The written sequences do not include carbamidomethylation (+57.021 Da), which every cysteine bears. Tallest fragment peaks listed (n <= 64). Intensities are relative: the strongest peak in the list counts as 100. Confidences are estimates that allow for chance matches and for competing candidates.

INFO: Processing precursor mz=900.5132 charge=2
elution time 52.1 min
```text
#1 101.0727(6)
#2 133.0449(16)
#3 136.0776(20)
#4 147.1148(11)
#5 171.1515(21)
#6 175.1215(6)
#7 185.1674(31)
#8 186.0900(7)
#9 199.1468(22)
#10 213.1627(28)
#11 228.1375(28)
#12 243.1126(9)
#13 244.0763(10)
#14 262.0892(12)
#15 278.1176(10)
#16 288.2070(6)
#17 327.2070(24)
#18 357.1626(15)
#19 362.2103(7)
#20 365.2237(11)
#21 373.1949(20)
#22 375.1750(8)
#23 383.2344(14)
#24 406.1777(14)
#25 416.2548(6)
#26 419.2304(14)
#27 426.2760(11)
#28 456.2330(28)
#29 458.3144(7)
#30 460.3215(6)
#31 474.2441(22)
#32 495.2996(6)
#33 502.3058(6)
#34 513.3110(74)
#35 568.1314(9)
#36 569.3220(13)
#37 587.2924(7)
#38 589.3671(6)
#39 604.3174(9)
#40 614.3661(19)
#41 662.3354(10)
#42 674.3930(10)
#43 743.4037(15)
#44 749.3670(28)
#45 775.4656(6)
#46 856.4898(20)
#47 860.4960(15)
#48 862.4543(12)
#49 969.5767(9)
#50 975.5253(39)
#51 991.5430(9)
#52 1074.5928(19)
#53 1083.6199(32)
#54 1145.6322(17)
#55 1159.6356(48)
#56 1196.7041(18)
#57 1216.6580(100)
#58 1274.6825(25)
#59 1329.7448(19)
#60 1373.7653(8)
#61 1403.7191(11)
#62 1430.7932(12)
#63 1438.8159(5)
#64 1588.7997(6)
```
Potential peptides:
  VVYNQINLLETPPTAK [0.99]
Formula: C82H134N20O25; Monoisotopic mass: 1798.9829 Da; Matched intensity: 28%; Backbone bonds with an ion: 10 of 15; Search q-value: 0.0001; Observed mass: 1799.012 Da
Peak identities: y1 +K at 147.1148 | y4 +PTA at 416.2548 | y5 +P at 513.3110 | y7 +ET at 743.4037 | y8 +L at 856.4898 | y9 +L at 969.5767 | y10 +N at 1083.6199 | y11 +I at 1196.7041 | y13 +NQ at 1438.8159 | b2 +VV at 199.1468 | b3 +Y at 362.2103 | b5 +NQ at 604.3174 | y5-18 at 495.2996 | b5-17 at 587.2924 | a2 at 171.1515 | internal-YNQ at 406.1777 | imm. Q at 101.0727 | imm. Y at 136.0776
Likely co-fragmented peptide: VIGQEEAVDSVTDAVIR (2+), giving y1 at 175.1215 | b2 at 213.1627 | y2 at 288.2070 | y4 at 458.3144 | y6 at 674.3930 | y8 at 860.4960 | y9 at 975.5253 | y10 at 1074.5928 | y11 at 1145.6322 | y12 at 1274.6825 | y13 at 1403.7191 | y15 at 1588.7997

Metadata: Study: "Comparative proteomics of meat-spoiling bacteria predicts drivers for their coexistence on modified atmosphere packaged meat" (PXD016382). The sample: material: bacterial cells; medium: meat simulation medium; time: exponential growth phase. Digested with trypsin. The fragmentation method was HCD, and the measurements were made on Q Exactive HF-X.